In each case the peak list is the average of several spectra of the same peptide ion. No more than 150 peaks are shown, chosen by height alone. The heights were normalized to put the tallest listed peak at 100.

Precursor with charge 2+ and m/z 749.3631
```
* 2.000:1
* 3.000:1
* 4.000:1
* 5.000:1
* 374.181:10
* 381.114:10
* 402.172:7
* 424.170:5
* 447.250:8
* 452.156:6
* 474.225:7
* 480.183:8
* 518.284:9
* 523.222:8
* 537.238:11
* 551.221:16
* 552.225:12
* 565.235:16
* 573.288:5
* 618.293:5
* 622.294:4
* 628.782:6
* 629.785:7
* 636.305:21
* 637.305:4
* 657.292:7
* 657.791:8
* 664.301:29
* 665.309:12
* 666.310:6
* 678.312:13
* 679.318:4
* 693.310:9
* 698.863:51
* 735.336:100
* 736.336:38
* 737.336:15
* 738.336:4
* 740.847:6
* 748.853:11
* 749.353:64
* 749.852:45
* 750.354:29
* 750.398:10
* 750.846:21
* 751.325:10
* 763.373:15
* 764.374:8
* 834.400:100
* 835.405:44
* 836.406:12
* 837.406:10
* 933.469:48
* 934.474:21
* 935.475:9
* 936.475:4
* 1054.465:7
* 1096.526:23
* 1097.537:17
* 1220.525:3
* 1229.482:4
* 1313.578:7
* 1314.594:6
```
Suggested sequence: LAGC[Carbamidomethyl]YVVGC[Carbamidomethyl]AGTAAK (confidence 0.99)
PTMs: carbamidomethylation on C4 and carbamidomethylation on C9
Assigned peaks:
mz,ion
374.18,a4+
381.11,internal-GC[Carbamidomethyl]Y
402.17,b4+
447.25,y5+
452.16,internal-AGC[Carbamidomethyl]Y
480.18,internal-GC[Carbamidomethyl]YV
518.28,y6+
537.24,a5+
565.24,b5+
628.78,y12++
636.31,a6+
637.31,a6+ isotope
657.29,y13++
657.79,y13++ isotope
664.30,b6+
665.31,b6+ isotope
666.31,b6+ 2nd isotope
678.31,y7+
679.32,y7+ isotope
735.34,y8+
736.34,y8+ isotope
737.34,y8+ 2nd isotope
738.34,y8+ 3rd isotope
749.35,p++
749.85,p++ isotope
750.35,p++ 2nd isotope
750.85,p++ 3rd isotope
763.37,b7+
764.37,b7+ isotope
834.40,y9+
835.41,y9+ isotope
836.41,y9+ 2nd isotope
837.41,y9+ 3rd isotope
933.47,y10+
934.47,y10+ isotope
935.48,y10+ 2nd isotope
936.48,y10+ 3rd isotope
1096.53,y11+
1097.54,y11+ isotope
1313.58,y13+
1314.59,y13+ isotope

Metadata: This sample is of Zea mays origin. Fragmentation | CID.